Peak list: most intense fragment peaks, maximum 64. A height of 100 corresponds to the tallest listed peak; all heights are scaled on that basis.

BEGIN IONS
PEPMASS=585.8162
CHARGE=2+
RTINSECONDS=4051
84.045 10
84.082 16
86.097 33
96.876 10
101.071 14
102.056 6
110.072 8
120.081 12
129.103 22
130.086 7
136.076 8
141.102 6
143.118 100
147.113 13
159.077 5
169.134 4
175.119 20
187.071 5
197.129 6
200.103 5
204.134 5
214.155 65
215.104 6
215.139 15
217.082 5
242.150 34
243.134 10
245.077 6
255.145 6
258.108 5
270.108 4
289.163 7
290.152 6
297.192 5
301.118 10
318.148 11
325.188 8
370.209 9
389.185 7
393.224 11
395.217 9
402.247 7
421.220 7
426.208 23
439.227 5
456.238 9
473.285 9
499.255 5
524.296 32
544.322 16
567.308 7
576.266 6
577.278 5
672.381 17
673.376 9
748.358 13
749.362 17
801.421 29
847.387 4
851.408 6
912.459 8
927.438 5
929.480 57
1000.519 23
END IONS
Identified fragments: 175.119 y1; 289.163 y2; 402.247 y3; 473.285 y4; 544.322 y5; 672.381 y6; 801.421 y7; 929.480 y8; 1000.519 y9; 242.150 b2; 370.209 b3; 499.255 b4; 912.459 y8-NH3; 456.238 y8-H2O++; 143.118 a1; 214.155 a2; 200.103 internal AQ; 258.108 internal QE; 84.045 imm(E-H2O); 86.097 imm(L/I); 101.071 imm(Q); 102.056 imm(E)
Top hit: [Carbamidomethyl]-LAQEQAALNR (highly likely, 85%)
Elemental formula: C48H83N17O17 | Calculated monoisotopic mass: 1169.6153 Da | Precursor mass error: +2.2 ppm | Share of listed intensity explained: 56% | Measured neutral mass: 1169.618 Da

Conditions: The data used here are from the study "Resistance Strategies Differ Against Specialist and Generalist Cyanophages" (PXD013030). Sample conditions: organism: Synechococcus; treatment: cyanophage infection. Protease: trypsin. Acquisition: HCD on Q Exactive.